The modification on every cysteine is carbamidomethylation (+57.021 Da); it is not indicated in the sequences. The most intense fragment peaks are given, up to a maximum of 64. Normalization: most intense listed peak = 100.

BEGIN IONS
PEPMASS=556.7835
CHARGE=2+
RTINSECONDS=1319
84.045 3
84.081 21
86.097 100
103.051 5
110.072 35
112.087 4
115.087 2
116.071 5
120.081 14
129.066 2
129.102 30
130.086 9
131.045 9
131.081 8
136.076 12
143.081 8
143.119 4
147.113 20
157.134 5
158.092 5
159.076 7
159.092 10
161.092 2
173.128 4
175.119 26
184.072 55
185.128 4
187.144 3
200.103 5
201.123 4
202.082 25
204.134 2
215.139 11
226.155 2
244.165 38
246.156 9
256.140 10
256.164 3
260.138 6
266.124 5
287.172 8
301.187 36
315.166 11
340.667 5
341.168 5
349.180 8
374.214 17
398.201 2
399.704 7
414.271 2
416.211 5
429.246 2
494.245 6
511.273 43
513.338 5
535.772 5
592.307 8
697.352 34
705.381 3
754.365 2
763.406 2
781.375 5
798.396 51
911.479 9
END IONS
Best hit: [Carbamyl]-SALTWHQAR
How sure: 0.99
Alternative assignments: nothing close
Modifications: carbamylation on the N-terminus | Formula: C48H73N17O14 | Calculated mass: 1111.5523 Da | Share of listed intensity explained: 66% | Backbone bonds with an ion: 8 of 8 | Taxon: Homo sapiens | Observed mass: 1111.552 Da | Order taken from the database: none
Annotation:
Imm-Q-NH3	84.045
Imm-L/I	86.097
a1	103.051
Imm-H	110.072
Imm-R-NH3	112.087
b1	131.045
AL-CO internal	157.134
y1-NH3	158.092
Imm-W	159.092
y1	175.119
b2-H2O	184.072
AL internal	185.128
LT-CO internal	187.144
QA internal	200.103
b2	202.082
LT internal	215.139
y2	246.156
y4++	256.140
HQ internal	266.124
a3	287.172
b3	315.166
y5-NH3++	340.667
y5++	349.180
y3	374.214
b4-H2O	398.201
y6++	399.704
b4	416.211
y4-NH3	494.245
y4	511.273
y5	697.352
y6-NH3	781.375
y6	798.396
y7	911.479

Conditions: Source species: Homo sapiens. Recorded for this sample: material: lung tissue; clinical group: lung squamous cell carcinoma tumor; method: label-free LC-MS/MS, Q Exactive, basic reversed-phase fractionation; fraction: bRPLC fraction 03. Peptides were generated by digestion with trypsin. Ion dissociation was performed by HCD.